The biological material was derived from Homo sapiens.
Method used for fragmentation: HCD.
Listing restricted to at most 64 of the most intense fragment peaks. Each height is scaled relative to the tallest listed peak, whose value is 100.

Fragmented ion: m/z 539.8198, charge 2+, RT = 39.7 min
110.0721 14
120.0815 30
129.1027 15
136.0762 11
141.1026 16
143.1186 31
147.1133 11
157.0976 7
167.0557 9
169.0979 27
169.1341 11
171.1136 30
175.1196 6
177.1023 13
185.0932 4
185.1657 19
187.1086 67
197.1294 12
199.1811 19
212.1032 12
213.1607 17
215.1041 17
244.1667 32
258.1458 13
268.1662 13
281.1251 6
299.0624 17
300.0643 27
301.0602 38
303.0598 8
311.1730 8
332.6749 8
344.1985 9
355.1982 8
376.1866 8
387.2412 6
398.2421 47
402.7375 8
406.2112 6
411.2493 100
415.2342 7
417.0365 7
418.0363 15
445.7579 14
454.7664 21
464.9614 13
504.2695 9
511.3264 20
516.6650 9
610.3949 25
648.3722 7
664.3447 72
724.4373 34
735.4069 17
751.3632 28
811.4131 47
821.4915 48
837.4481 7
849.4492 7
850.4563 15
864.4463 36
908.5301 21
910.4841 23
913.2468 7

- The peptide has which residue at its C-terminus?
  K (lysine).

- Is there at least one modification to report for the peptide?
  No reportable modification.

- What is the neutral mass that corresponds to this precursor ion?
  Mass (neutral) 1077.625 Da, computed as (m/z − 1.00728) × 2.

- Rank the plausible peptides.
  GLSPNVLPGPK
Confidence in the match: 0.99

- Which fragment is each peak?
  y8 2+ (411.25) | y8 (821.49) | y4 (398.24) | y7 (724.44) | y2 (244.17) | a2 (143.12) | b2 (171.11) | y6 (610.39) | y9 2+ (454.77) | y9 (908.53) | y5 (511.33) | y1-H2O (129.10) | y9-H2O 2+ (445.76) | int(LPG) (268.17) | b3 (258.15) | y1 (147.11) | int(PNV) (311.17) | y8-NH3 2+ (402.74) | b4 (355.20)

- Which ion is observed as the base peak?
  m/z 411.2493 is due to y8 2+, that is, the last 8 residues (PNVLPGPK), charge 2+.